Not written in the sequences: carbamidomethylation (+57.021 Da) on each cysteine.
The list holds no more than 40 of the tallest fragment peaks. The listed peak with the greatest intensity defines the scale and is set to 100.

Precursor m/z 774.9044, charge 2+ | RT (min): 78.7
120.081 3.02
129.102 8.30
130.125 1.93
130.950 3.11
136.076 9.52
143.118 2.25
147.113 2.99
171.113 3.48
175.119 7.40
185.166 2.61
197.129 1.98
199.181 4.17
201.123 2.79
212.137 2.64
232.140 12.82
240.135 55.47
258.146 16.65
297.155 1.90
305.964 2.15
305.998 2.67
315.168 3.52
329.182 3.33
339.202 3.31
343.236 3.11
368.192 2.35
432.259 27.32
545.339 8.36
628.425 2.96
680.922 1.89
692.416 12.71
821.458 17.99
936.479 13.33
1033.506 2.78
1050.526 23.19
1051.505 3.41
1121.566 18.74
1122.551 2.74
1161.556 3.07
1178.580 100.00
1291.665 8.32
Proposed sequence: GSLIGANDEFISIGR 99%
Elemental formula: C67H109N19O23 | Share of listed intensity explained: 83% | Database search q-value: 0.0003 | Species: Clostridioides difficile
Marked peaks:
ion	m/z
y(11)	1178.580
b(3)-18	240.135
y(4)	432.259
y(9)	1050.526
y(10)	1121.566
y(7)	821.458
b(3)	258.146
y(8)	936.479
y(2)	232.140
y(6)	692.416
y(5)	545.339
y(12)	1291.665
y(1)	175.119
internal IG	171.113
y(11)-17	1161.556
Imm-F	120.081
internal SL	201.123
y(9)-17	1033.506
internal IG-28	143.118

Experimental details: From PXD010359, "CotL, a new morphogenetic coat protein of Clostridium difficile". The sample was obtained from Clostridioides difficile 630. Sample details: strain: 630; material: spores; extract: total spore proteins, urea 8 M. The digest was prepared with trypsin. The instrument was Q Exactive HF, and the fragmentation method was HCD.